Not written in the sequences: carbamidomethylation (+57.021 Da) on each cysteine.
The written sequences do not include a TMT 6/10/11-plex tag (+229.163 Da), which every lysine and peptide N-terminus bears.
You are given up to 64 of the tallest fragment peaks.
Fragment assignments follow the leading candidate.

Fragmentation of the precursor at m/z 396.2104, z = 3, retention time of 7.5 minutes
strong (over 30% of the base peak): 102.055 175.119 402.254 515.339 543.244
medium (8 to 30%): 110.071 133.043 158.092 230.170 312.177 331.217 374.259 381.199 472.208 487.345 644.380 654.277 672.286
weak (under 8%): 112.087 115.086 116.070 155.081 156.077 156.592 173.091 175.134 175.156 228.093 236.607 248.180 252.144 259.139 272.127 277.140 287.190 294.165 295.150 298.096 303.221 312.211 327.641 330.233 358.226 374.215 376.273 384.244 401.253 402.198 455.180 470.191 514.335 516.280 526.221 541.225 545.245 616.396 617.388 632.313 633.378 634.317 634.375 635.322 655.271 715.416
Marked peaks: 102.055 = immonium E; 110.071 = immonium H; 112.087 = immonium R-NH3; 133.043 = immonium C(cam); 156.592 = y2++; 158.092 = y1-NH3; 175.119 = y1; 228.093 = y3-NH3++; 230.170 = cleaved tag; 236.607 = y3++; 272.127 = y4++; 294.165 = y2-H2O; 295.150 = y2-NH3; 298.096 = CH internal; 303.221 = a1; 312.177 = y2; 327.641 = y5-H2O++; 331.217 = b1; 374.259 = a2; 384.244 = b2-H2O; 402.254 = b2; 455.180 = y3-NH3; 472.208 = y3; 487.345 = a3; 515.339 = b3; 526.221 = y4-NH3; 543.244 = y4; 644.380 = b4; 654.277 = y5-H2O; 672.286 = y5; 715.416 = b5
Plausible peptides:
1) TALEACHR: 99%
Monoisotopic mass: 1185.6127 Da
Matched intensity: 85%
Bond coverage: 7 of 7
Species: Qipengyuania flava
Measured neutral mass: 1185.609 Da

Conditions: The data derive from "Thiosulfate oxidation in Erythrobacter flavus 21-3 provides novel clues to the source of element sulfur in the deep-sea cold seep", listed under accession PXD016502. The sample under study is from Qipengyuania flava. Sample details: strain: 21-3; genome: CP032228; material: cells; genotype: wild type; medium: 2216E marine broth in artificial seawater. The protease used was trypsin. How were the spectra acquired? On Q Exactive Plus, using HCD.